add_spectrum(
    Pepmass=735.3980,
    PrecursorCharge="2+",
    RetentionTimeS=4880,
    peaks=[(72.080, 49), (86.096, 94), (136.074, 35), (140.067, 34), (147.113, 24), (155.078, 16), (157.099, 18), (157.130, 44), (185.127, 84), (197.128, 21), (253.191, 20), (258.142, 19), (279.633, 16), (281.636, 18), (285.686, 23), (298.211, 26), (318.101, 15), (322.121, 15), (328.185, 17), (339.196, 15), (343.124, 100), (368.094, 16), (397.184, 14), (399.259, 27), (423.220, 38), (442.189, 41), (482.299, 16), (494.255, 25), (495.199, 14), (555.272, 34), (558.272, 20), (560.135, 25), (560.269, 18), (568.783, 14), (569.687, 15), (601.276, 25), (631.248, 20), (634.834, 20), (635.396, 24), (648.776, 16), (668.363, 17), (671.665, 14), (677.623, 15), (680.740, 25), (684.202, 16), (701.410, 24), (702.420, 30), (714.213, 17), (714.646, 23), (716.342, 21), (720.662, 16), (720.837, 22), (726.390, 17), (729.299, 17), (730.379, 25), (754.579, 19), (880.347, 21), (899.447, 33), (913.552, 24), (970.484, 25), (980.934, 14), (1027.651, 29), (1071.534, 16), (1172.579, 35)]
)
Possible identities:
* LALTTAEYLAFEK	99%
Chemical formula: C69H108N14O21
Monoisotopic mass: 1468.7813 Da
Mass error: +0.1 ppm
Bonds covered: 8 of 12
Neutral mass: 1468.781 Da
Order not shown by the fragments: L1-A2, E7-L9, F11-E12
Peak labels: 86.096 -> L/I immonium | 136.074 -> Y immonium | 147.113 -> y1 | 185.127 -> b2 | 258.142 -> y2-H2O | 298.211 -> b3 | 399.259 -> b4 | 423.220 -> y3 | 482.299 -> b5-H2O | 494.255 -> y4 | 726.390 -> p-H2O^2+ | 899.447 -> y7 | 970.484 -> y8 | 1071.534 -> y9 | 1172.579 -> y10

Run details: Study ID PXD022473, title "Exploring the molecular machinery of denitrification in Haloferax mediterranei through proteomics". The sample analysed here came from Haloferax mediterranei ATCC 33500. The sample: strain: R-4 (ATCC 33500); material: membrane fraction (detergent micelles); genotype: wild type; treatment: anaerobic with 50 mM nitrate (denitrifying); time: 6 days anaerobic incubation; medium: 20% salt water with 0.5% yeast extract; extract: Triton X-100 solubilised membrane proteins; method: reversed-phase peptide LC, positive ESI QTOF, Auto MS/MS. Protein cleavage by trypsin. The fragmentation method was CID.